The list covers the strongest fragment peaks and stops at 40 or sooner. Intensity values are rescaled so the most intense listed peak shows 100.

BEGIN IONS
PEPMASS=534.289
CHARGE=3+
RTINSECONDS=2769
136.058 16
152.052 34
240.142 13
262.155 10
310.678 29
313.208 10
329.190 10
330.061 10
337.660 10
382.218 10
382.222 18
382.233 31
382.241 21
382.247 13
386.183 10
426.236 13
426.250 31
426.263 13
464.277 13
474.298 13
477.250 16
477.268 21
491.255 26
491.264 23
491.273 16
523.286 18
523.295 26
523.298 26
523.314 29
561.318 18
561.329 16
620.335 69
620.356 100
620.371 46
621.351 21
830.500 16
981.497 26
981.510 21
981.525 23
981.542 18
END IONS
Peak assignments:
329.190	y3 +PGR
426.250	y4 +P
523.298	y5 +P
262.155	y5++
620.356	y6 +P
310.678	y6++
830.500	y8 +PL
464.277	y9++ +P
561.329	y11++ +PP
313.208	b2 +RR
337.660	b5++ +S[Phospho]PP
386.183	b6++ +P
981.497	b8 +PL
491.255	b8++
382.233	b3-H3PO4
240.142	b4-H3PO4++
Candidate peptides:
#1 RRS[Phospho]PPPPLPPPPGR [near certain, 99%]
Matched intensity: 42% | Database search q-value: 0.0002 | Precursor neutral mass: 1599.845 Da

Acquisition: Species: Chlamydomonas reinhardtii. The peptides result from digestion with trypsin. Acquired on TripleTOF 5600.